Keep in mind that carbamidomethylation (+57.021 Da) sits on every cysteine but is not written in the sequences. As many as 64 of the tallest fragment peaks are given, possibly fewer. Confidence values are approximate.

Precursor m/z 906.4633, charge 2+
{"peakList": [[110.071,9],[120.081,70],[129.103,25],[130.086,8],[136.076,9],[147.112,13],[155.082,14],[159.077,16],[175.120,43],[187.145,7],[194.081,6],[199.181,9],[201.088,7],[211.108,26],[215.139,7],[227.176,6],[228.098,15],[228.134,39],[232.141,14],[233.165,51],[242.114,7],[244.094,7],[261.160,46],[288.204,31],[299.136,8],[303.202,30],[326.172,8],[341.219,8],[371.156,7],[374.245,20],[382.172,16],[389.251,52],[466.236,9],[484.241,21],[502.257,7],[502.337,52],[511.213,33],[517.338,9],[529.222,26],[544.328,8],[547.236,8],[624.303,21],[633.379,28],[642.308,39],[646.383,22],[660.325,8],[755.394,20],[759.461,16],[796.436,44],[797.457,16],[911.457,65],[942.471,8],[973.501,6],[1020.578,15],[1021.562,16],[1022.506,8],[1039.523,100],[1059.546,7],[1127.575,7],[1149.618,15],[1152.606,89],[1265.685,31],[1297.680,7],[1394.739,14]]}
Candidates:
  SASATELLQDYMLTLR (0.99)
Modified residues: none; Formula: C78H130N20O27S; Calculated mass: 1810.9135 Da; Precursor error: -0.8 ppm; Intensity explained: 53%; Backbone bonds with an ion: 12 of 15; From protein: Cerebral cavernous malformations 2 protein (CCM2, Q9BSQ5); Protein positions: 292-307; Species: Homo sapiens; Residues whose order the peaks leave open: S1-A2, S3-T5
Explained peaks: 136.076 [imm(Y)], 159.077 [b2], 175.120 [y1], 187.145 [int LT-CO], 199.181 [int LL-CO], 215.139 [int LT], 227.176 [int LL], 228.098 [b3-H2O], 244.094 [int QD], 288.204 [y2], 299.136 [b4-H2O], 389.251 [y3], 502.337 [y4], 529.222 [b6-H2O], 547.236 [b6], 633.379 [y5], 642.308 [b7-H2O], 660.325 [b7], 755.394 [b8-H2O], 796.436 [y6], 911.457 [y7], 1022.506 [y8-NH3], 1039.523 [y8], 1152.606 [y9], 1265.685 [y10], 1394.739 [y11]

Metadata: Derived from Homo sapiens. How were the ions fragmented? By HCD.